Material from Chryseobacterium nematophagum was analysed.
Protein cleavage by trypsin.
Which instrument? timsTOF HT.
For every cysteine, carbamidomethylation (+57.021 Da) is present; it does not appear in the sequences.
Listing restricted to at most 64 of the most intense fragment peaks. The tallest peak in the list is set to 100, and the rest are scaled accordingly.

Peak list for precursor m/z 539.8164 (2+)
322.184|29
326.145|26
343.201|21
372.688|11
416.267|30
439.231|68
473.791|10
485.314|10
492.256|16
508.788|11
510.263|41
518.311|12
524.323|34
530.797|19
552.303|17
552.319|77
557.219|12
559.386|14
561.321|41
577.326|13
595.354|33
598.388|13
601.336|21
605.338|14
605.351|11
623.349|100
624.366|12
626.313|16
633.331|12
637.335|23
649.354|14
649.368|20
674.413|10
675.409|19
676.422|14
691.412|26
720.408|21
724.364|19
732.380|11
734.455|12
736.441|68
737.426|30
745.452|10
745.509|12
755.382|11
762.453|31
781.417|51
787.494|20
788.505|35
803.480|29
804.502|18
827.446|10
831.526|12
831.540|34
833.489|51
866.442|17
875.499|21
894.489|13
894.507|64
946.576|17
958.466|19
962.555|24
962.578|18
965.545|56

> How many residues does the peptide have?
It has 11 residues.

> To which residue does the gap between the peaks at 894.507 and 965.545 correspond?
That is a gap of 71.038, so it matches alanine (A) (residue mass 71.037).

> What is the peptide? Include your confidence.
IAISTHLPIGG [0.99]

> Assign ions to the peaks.
y4 343.201
y8 781.417
y9 894.507
y10 965.545
b6 623.349
b7 736.441
b8 833.489
b9 946.576
b9++ 473.791
b6-H2O 605.338
a6 595.354
internal STH 326.145
internal ISTH 439.231

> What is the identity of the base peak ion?
m/z 623.349, ion b6, the first 6 residues (IAISTH), charge 1+.